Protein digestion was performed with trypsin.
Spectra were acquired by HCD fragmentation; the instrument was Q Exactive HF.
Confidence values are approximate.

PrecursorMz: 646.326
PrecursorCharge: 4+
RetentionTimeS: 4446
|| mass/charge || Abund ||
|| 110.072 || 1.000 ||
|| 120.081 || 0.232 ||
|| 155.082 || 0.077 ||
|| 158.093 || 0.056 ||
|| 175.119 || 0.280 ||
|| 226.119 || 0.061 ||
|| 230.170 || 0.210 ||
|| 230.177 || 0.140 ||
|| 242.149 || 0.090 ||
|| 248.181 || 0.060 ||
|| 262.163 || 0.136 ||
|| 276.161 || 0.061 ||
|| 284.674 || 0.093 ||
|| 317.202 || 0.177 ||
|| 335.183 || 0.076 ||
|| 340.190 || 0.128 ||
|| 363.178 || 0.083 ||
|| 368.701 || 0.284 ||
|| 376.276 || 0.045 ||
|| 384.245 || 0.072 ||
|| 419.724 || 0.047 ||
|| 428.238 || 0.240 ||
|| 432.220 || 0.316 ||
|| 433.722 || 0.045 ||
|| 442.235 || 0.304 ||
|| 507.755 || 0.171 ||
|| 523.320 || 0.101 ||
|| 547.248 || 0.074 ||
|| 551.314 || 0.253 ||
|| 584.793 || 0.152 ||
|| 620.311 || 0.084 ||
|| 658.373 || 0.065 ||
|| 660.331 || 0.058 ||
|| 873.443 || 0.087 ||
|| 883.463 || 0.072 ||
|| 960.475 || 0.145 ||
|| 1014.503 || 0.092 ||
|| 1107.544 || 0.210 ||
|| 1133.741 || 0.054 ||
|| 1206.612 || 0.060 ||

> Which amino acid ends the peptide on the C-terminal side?
Arginine (R)

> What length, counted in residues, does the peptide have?
Residue count: 23.

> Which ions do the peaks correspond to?
175.12: y1 +R; 432.22: y4 +AAD; 547.25: y5 +D; 660.33: y6 +L; 873.44: y9 +GGV; 960.48: y10 +S; 1107.54: y11 +F; 1206.61: y12 +V; 317.20: b1 +[+229.1629]-S; 551.31: b3 +PH; 276.16: b3²⁺; 340.19: b4²⁺ +Q; 368.70: b5²⁺ +G; 883.46: b6 +F; 442.24: b6²⁺; 1014.50: b7 +M; 507.76: b7²⁺; 584.79: b9²⁺ +PG; 620.31: b10²⁺ +A; 158.09: y1-NH3; 433.72: b6-NH3²⁺; 523.32: a3; 155.08: int. PG; 226.12: int. PGA; 363.18: int. PHQ; 110.07: Imm-H; 120.08: Imm-F; 230.17: whole tag

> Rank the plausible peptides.
1. [+229.1629]-SPHQGFMPGAHVFSGGVLDAADR - 0.99